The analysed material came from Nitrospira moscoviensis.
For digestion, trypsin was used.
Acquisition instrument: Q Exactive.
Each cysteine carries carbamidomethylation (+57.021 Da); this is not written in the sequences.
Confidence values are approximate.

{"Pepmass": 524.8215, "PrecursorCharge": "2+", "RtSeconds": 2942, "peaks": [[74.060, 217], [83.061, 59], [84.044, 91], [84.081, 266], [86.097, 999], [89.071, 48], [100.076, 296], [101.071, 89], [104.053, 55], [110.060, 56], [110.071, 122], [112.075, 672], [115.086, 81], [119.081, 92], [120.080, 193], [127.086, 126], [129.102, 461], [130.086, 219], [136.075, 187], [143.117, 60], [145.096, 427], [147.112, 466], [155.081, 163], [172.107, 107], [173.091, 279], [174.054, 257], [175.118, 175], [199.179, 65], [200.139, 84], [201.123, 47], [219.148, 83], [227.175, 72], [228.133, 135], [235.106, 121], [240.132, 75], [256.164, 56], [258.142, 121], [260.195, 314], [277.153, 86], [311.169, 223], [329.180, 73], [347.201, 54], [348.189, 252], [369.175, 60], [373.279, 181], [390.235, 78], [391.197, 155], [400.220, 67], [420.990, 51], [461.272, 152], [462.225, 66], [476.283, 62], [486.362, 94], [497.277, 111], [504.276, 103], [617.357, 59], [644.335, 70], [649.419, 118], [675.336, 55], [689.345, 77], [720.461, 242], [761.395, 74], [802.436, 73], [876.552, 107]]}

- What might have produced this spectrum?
  ATK[Formyl]AYILIK [probable, 90%]

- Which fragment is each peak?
  y1: 147.112
y2: 260.195
y3: 373.279
y4: 486.362
y5: 649.419
y6: 720.461
y7: 876.552
b2: 173.091
b3: 329.180
b4: 400.220
y1-H2O: 129.102
y1-NH3: 130.086
b2-H2O: 155.081
b3-H2O: 311.169
a2: 145.096
internal IL-CO: 199.179
internal K[Formyl]A-CO: 200.139
internal IL: 227.175
internal K[Formyl]A: 228.133
internal AY: 235.106
internal TK[Formyl]-H2O: 240.132
internal TK[Formyl]: 258.142
internal YI: 277.153
internal AYI: 348.189
internal YIL: 390.235
internal K[Formyl]AY: 391.197
internal AYIL: 461.272
internal K[Formyl]AYI: 504.276
immonium T: 74.060
immonium K-NH3: 84.081
immonium L/I: 86.097
immonium Y: 136.075

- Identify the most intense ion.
  The peak at m/z 86.097 is immonium L/I: the immonium ion of leucine or isoleucine.

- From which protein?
  Putative Regulator protein, AsnC family (NITMOv2_2239, A0A0K2GCH1), residues 2 to 10.